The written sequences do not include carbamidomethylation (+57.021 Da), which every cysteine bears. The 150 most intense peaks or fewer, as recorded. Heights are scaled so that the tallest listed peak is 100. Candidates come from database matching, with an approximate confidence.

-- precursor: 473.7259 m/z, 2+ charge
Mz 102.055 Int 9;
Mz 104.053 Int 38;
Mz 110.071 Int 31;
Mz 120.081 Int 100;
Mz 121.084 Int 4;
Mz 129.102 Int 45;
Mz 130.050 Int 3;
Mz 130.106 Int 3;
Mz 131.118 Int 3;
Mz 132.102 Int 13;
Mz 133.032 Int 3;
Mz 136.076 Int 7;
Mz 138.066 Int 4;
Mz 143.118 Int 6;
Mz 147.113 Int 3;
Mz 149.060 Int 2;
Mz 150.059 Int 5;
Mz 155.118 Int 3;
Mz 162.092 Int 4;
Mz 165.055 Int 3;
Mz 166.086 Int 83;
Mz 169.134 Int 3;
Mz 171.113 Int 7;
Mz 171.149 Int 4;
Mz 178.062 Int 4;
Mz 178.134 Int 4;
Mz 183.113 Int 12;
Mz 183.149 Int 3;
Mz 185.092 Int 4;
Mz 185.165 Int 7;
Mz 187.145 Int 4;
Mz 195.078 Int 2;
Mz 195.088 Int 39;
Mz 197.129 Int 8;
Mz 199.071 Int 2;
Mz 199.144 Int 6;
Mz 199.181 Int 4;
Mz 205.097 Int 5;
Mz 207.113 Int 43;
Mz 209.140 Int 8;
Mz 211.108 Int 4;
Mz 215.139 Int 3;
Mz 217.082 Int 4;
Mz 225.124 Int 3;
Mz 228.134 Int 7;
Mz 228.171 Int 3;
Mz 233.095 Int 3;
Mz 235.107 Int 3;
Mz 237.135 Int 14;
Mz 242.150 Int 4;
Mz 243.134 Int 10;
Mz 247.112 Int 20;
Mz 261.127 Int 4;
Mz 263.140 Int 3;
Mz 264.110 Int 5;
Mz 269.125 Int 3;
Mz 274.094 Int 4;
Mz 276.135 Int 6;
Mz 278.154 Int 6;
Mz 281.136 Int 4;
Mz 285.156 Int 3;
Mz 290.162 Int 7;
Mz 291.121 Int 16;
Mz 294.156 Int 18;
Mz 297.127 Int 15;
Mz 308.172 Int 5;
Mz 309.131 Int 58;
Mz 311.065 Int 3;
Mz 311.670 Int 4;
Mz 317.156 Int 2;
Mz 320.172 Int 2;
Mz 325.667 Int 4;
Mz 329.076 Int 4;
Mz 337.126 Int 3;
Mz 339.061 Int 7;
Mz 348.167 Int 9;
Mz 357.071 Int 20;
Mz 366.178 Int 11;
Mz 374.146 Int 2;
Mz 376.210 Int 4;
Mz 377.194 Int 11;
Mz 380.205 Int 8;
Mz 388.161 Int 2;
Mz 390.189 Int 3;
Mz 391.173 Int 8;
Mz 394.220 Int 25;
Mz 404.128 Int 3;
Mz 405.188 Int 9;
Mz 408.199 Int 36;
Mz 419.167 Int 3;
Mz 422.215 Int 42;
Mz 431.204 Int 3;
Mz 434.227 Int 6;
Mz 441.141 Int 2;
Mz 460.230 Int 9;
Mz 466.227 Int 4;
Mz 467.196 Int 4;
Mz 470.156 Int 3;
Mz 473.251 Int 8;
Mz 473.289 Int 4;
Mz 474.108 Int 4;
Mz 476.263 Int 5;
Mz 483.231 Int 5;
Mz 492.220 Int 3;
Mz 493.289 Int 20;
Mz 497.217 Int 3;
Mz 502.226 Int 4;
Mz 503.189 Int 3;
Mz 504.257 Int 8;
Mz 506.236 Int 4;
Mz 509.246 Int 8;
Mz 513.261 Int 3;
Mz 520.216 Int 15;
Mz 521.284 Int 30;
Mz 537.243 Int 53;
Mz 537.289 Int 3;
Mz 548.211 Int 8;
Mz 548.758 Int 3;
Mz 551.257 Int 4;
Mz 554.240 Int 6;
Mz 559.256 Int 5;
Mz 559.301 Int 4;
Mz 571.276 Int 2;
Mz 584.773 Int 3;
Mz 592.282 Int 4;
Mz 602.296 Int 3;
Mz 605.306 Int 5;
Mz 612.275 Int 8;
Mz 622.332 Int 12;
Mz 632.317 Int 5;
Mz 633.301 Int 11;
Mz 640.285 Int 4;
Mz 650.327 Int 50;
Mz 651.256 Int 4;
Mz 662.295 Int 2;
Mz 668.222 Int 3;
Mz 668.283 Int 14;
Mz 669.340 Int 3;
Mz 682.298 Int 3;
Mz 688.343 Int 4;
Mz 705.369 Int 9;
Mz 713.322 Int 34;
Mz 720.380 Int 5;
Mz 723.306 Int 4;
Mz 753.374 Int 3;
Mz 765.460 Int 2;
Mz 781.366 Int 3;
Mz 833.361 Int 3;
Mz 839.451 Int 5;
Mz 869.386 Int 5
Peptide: INGHVEMF
Estimated confidence: firm
PTMs: none
Chemical formula: C42H63N11O12S
Calculated mass: 945.4378 Da
Intensity explained: 45%
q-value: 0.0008
From protein: Transmembrane protein (CELE_F13D12.5, Q19393)
Protein positions: 215-222
Order taken from the database: none
Fragment matches: 102.06: Imm-E; 104.05: Imm-M; 110.07: Imm-H; 120.08: Imm-F; 121.08: Imm-F isotope; 166.09: y(1)+; 211.11: b(2)-NH3+; 228.13: b(2)+; 285.16: b(3)+; 294.16: int. GHV; 297.13: y(2)+; 309.13: int. NGH; 317.16: b(6)-NH3++; 325.67: b(6)++; 348.17: int. HVE-H2O; 366.18: int. HVE; 394.22: a(4)+; 405.19: b(4)-NH3+; 408.20: int. NGHV; 422.22: b(4)+; 493.29: a(5)+; 497.22: int. HVEM; 504.26: b(5)-NH3+; 521.28: b(5)+; 622.33: a(6)+; 632.32: b(6)-H2O+; 633.30: b(6)-NH3+; 650.33: b(6)+; 662.30: y(5)+; 753.37: a(7)+; 781.37: b(7)+; 833.36: y(7)+

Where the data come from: The origin of the sample is Caenorhabditis elegans. Experimental condition: strain: syp-4::ha(ie29); gfp::cosa-1(meIs8); genotype: HA-tagged SYP-4, GFP-tagged COSA-1; material: meiotic nuclei from germline; time: young adult (48 hours after L1); medium: peptone-enriched nematode growth medium with E. coli OP50; treatment: bait: anti-HA antibody (SYP-4::HA); extract: anti-HA immunoprecipitation, in-gel digestion. Digestion protease: chymotrypsin.